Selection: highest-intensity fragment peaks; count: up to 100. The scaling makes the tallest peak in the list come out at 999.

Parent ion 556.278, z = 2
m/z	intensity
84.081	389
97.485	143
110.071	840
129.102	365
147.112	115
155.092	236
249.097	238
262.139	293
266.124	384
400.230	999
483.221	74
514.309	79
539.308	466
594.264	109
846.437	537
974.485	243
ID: HQAQEQKDK
How sure: 99%
Mods: none | Chemical formula: C45H74N16O17 | Calculated monoisotopic mass: 1110.5418 Da | Cleavages seen: 5 of 8 | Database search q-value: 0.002 | Precursor neutral mass: 1110.541 Da
Explained peaks: 147.112 (y1), 262.139 (y2), 846.437 (y7), 974.485 (y8), 266.124 (b2), 594.264 (b5), 483.221 (b8²⁺), 129.102 (y1-H2O), 249.097 (b2-NH3), 84.081 (K-NH3 immonium), 110.071 (H immonium)

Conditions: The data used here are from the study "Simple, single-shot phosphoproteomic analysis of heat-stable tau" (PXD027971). The study's record names Macaca mulatta and Rattus norvegicus. The sample: material: dorsolateral prefrontal cortex; time: 25.3 years of age; age group: aged; extract: heat-stable fraction, total lysate (unenriched). Protease used: trypsin. The mass spectrometer was Q Exactive.